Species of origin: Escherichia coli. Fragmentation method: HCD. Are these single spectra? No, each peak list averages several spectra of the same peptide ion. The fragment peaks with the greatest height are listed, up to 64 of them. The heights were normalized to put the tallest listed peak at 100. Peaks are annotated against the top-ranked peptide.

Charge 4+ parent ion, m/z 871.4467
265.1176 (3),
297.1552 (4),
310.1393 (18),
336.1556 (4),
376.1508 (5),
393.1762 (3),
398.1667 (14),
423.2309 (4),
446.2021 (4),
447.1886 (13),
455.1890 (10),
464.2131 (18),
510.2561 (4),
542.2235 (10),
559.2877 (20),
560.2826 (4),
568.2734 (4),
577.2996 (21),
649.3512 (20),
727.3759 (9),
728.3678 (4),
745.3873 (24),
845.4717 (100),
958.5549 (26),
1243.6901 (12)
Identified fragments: 845.4717 = y8; 958.5549 = y9; 745.3873 = b7; 577.2996 = b5; 649.3512 = y6; 559.2877 = b5-H2O; 464.2131 = b4; 310.1393 = int. PPD; 398.1667 = int. PQGD; 447.1886 = b4-NH3; 1243.6901 = y12; 727.3759 = b7-H2O; 376.1508 = b3-NH3; 446.2021 = b4-H2O; 510.2561 = int. PPDLS; 728.3678 = b7-NH3; 336.1556 = int. TYA; 560.2826 = b5-H2O isotope; 393.1762 = b3; 265.1176 = int. TY
Peptide call: QTYALPAPPDLSGGAGTSSVSGPQGDILPVSNSTLK
Est. probability: 60%